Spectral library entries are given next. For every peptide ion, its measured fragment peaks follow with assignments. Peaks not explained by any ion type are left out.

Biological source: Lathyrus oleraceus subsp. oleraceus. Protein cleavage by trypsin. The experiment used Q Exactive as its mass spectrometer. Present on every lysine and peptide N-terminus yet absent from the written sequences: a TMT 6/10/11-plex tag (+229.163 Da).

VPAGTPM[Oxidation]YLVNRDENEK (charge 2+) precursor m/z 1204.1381
(226.118, 2) = internal-PAG; (230.170, 100) = intact tag; (301.244, 52) = a1; (327.166, 3) = internal-PAGT;
(329.238, 42) = b1; (376.276, 6) = y1; (426.292, 1) = b2; (469.333, 2) = a3;
(487.307, 1) = y2-18; (497.329, 3) = b3; (505.319, 2) = y2; (554.350, 5) = b4;
(602.337, 1) = y3-17; (619.362, 3) = y3; (627.404, 6) = a5; (655.397, 6) = b5;
(673.372, 1) = y9^2; (730.394, 1) = y4-18; (748.401, 4) = y4; (863.430, 2) = y5;
(1116.550, 2) = y7-17; (1508.799, 3) = y10; (1688.888, 16) = y12-64
Chance of being right: 99%